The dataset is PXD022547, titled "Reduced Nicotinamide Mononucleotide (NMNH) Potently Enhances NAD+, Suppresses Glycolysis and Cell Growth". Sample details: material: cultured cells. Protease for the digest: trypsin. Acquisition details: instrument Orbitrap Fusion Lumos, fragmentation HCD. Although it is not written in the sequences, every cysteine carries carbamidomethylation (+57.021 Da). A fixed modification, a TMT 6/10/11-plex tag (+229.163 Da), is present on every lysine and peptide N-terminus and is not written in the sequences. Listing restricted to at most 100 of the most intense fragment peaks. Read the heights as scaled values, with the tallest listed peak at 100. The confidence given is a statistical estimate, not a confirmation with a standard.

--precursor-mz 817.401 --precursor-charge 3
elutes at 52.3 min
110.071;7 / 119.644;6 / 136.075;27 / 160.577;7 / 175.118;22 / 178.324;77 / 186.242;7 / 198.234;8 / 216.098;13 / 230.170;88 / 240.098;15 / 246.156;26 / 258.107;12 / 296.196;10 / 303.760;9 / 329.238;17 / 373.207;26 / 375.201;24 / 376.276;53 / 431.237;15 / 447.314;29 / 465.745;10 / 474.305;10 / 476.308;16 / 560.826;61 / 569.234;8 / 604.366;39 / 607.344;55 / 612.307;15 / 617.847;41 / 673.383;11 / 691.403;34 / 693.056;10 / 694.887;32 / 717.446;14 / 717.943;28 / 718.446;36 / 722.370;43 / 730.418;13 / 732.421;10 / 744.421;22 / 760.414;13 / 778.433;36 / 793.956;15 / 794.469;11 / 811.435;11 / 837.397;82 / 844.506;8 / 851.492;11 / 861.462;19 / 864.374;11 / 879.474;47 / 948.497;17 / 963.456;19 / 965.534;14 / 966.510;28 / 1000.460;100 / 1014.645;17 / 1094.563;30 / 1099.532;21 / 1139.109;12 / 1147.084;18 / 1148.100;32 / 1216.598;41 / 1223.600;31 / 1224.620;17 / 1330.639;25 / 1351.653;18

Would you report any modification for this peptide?
Yes. The peptide carries the following: deamidation on N13.

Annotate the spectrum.
y1 376.276; y2 447.314; y3 607.344; y4 722.370; y5 837.397; y6 1000.460; y7 1099.532; b1 329.238; b2 476.308; b3 604.366; b4 691.403; b5 778.433; b6 879.474; b7 966.510; b8 1094.563; b9 1223.600; b10 1351.653; b4-H2O 673.383; b5-H2O 760.414; b6-H2O 861.462; b7-H2O 948.497; internal-QS 216.098; internal-QE-H2O 240.098; internal-QE 258.107; imm. Y 136.075; whole tag 230.170

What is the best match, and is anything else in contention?
1. VFQSSTSQEQVYN[+0.9840]DCAK	very strong, 99%

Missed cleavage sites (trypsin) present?
No.

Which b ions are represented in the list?
b1, b2, b3, b4, b5, b6, b7, b8, b9 and b10.

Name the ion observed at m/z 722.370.
At m/z 722.370 the ion is y4, which denotes the last 4 residues (DCAK), charge 1+.

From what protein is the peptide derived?
Kinesin-1 heavy chain (KIF5B, P33176), residues 51 to 67.